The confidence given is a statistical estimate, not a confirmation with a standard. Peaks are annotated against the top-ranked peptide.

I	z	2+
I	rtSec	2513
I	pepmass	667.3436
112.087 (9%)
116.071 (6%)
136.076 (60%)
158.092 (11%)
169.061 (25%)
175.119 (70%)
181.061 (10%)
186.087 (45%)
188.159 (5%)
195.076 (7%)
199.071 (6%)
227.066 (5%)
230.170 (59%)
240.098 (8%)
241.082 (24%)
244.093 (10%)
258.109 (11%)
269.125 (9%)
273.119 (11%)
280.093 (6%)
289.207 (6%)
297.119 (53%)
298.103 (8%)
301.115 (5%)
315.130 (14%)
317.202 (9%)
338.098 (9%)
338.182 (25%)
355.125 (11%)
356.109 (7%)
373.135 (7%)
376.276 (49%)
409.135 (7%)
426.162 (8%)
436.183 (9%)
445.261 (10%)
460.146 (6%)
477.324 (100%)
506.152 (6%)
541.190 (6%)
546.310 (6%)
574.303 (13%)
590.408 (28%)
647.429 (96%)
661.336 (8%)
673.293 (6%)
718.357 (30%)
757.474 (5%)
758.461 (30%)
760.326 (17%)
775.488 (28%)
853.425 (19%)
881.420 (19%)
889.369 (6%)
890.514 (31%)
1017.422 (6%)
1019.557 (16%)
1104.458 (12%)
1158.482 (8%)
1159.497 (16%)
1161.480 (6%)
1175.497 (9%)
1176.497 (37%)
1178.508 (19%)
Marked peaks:
mz,ion
376.276,y1
477.324,y2
590.408,y3
647.429,y4
775.488,y5
890.514,y6
1019.557,y7
315.130,b3
757.474,y5-H2O
758.461,y5-NH3
169.061,b2-H2O
297.119,b3-H2O
298.103,b3-NH3
426.162,b4-H2O
541.190,b5-H2O
158.092,int. GQ-CO
186.087,int. GQ
240.098,int. QE-H2O
244.093,int. DQ
258.109,int. QE
301.115,int. DQG
355.125,int. QED-H2O
373.135,int. QED
230.170,cleaved tag
Best match: EGQEDQGLTK(tmt)
Match confidence: very strong
Calculated mass: 1332.6724 Da
Backbone bonds with an ion: 7 of 9
Residues the ladder does not order: E1-Q3

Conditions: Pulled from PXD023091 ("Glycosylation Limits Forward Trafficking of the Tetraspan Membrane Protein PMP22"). The sample derives from Homo sapiens. Digest: trypsin. Precursor fragmentation: HCD.